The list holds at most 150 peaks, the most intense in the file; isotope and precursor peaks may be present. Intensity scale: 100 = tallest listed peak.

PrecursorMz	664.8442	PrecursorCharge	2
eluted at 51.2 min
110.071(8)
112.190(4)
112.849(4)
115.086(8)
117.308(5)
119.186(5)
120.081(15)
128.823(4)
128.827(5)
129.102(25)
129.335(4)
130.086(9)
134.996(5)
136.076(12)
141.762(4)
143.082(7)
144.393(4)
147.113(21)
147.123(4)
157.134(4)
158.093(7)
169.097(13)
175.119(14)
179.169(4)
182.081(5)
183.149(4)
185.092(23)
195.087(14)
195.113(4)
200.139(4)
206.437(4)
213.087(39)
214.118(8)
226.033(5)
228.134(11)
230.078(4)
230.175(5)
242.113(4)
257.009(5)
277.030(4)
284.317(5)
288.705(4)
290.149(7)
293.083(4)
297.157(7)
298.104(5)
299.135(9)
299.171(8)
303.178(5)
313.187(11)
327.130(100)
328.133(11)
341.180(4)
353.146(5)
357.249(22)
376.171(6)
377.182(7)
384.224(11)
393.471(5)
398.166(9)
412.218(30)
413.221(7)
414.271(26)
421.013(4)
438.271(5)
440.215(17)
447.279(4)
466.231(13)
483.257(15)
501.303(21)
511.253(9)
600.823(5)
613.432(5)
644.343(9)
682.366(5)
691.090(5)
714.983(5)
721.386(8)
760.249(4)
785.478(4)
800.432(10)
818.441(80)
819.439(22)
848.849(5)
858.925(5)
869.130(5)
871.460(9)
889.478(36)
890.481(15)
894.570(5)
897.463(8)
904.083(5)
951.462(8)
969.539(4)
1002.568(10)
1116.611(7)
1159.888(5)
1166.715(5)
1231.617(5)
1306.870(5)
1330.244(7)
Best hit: PDNIAPGYSGPLK
Match probability: 99%
Modified residues: none
Elemental formula: C60H93N15O19
Intensity explained: 61%
Backbone bonds with an ion: 9 of 12
Protein match: Myozenin-2 (MYOZ2, Q9NPC6)
Protein's organism: Homo sapiens
Order not shown by the fragments: P1-D2, G7-Y8, P11-L12
Peaks accounted for:
129.102 → y1-H2O
130.086 → y1-NH3
136.076 → immonium Y
147.113 → y1
169.097 → AP internal
185.092 → a2
200.139 → NI-CO internal
213.087 → b2
228.134 → NI internal
230.078 → DN internal
242.113 → SGP internal
299.135 → a3
299.171 → NIA internal
327.130 → b3
328.133 → b3 13C
357.249 → y3
412.218 → a4
413.221 → a4 13C
414.271 → y4
440.215 → b4
483.257 → a5
501.303 → y5
511.253 → b5
721.386 → y7
800.432 → y8-H2O
818.441 → y8
819.439 → y8 13C
871.460 → y9-H2O
889.478 → y9
890.481 → y9 13C
1002.568 → y10
1116.611 → y11

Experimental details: This one is from Homo sapiens. Conditions of this sample: clinical group: histologically normal; time: adult; material: heart; extract: basic reversed-phase peptide fractionation; method: basic reversed-phase fractionation, LTQ Orbitrap Elite; fraction: 13. MS2 fragmentation method: HCD.